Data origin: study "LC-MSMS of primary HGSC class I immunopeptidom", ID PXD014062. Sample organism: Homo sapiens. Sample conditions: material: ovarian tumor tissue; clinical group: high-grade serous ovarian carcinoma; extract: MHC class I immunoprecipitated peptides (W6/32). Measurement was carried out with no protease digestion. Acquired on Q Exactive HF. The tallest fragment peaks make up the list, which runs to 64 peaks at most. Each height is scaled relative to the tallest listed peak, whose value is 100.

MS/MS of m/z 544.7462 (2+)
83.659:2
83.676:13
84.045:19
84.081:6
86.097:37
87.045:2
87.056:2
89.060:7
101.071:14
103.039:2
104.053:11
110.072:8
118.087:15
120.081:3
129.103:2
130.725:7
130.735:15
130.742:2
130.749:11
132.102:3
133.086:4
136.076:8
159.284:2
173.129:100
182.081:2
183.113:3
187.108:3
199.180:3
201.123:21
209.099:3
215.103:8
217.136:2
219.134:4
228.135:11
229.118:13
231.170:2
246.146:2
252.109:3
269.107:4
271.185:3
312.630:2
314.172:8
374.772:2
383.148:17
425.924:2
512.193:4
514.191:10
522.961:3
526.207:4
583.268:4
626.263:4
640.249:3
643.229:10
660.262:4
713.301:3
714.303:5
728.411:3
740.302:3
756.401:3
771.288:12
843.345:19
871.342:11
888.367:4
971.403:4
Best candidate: SLMNHMEQV
Confidence: 99%
Calculated mass: 1087.4791 Da
Mass error: -1.1 ppm
Matched intensity: 67%
Bonds covered: 5 of 8
Source protein: Zinc finger protein 521 (ZNF521, Q96K83)
Organism: Homo sapiens
Precursor neutral mass: 1087.478 Da
Marked peaks: 173.129 (a2) | 86.097 (L/I immonium) | 201.123 (b2) | 84.045 (E-H2O immonium) | 843.345 (b7) | 383.148 (int MNH) | 118.087 (y1) | 101.071 (Q immonium) | 229.118 (y2-NH3) | 104.053 (M immonium) | 871.342 (y7-NH3) | 228.135 (y2-H2O) | 514.191 (int MNHM) | 110.072 (H immonium) | 714.303 (b6) | 583.268 (b5) | 269.107 (int HM) | 888.367 (y7) | 626.263 (y5-NH3) | 526.207 (int HMEQ) | 971.403 (b8) | 512.193 (int NHME) | 740.302 (y6-NH3) | 252.109 (int NH) | 183.113 (b2-H2O) | 87.056 (N immonium) | 246.146 (y2)